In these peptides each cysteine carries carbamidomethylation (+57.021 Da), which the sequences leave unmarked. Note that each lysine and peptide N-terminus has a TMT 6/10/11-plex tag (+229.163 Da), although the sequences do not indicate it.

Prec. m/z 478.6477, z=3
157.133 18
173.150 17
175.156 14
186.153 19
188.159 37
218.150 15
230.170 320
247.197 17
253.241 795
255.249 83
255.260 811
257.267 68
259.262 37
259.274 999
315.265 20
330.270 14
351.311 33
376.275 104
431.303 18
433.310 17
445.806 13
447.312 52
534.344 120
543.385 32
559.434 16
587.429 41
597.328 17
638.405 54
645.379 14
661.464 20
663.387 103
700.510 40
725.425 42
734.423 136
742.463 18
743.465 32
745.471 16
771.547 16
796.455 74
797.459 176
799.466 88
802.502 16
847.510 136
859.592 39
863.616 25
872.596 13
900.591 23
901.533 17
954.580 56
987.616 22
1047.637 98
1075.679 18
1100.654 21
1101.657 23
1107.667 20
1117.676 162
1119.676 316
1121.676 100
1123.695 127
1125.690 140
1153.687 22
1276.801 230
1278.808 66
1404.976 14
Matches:
1. KLAESAK - probable, 90%
Chemical formula: C56[13C]12H119N12[15N]3O17 | Calculated mass: 1432.9222 Da | Precursor mass error: -0.6 ppm | Precursor neutral mass: 1432.921 Da | Order not fixed by the main ion series: none
Peak labels: cleaved tag at 230.170 | y1 at 376.275 | y2 at 447.312 | y3 at 534.344 | a1 at 559.434 | b1 at 587.429 | y4-H2O at 645.379 | y4 at 663.387 | b2 at 700.510 | y5 at 734.423 | b3 at 771.547 | y6 at 847.510 | a4 at 872.596 | b4 at 900.591 | b5 at 987.616

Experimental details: Organism: Mytilus galloprovincialis. Sample conditions: run type: fraction series; material: gills; mixed conditions: control, solvent control (acetone) and TDCPP 10 µg/L at 7 and 28 days; extract: high pH reversed-phase peptide fraction; fraction: fraction 6. Protease for the digest: trypsin. MS used: LTQ Orbitrap Elite.